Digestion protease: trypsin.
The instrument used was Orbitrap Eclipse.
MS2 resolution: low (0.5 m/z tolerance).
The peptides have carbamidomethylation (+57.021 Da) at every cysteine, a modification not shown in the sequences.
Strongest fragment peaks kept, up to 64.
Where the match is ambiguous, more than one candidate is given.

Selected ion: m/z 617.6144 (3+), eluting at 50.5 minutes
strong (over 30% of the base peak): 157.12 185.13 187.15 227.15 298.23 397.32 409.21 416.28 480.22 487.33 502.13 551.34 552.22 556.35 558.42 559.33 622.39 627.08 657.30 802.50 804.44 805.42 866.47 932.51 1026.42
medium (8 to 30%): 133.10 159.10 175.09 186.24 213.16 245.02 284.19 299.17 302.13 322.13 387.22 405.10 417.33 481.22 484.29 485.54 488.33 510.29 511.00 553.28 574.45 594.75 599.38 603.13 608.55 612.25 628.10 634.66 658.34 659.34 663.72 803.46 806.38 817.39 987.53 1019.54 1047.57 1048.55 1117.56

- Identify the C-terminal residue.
  Arginine, R.

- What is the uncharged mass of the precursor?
  The neutral mass is 1849.821 Da, from (m/z − 1.00728) × 3.

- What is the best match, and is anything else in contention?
  ALLVSDPECDEAAASM[Oxidation]R, 99%

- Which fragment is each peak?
  y1	175.09
y2	322.13
y3	409.21
y4	480.22
y5	551.34
y6	622.39
y8	866.47
y9	1026.42
y11^2+	627.08
b2	185.13
b3	298.23
b4	397.32
b5	484.29
b6	599.38
a2 or y1-H2O	157.12
y4 isotope	481.22
y5 isotope	552.22

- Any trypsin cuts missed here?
  It has none.

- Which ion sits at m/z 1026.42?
  m/z: 1026.42 | Ion: y9 | Description: the last 9 residues (CDEAAASMR), charge 1+

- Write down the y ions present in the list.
  y1, y2, y3, y4, y5, y6, y8, y9 and y11.

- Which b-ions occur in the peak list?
  b2, b3, b4, b5 and b6.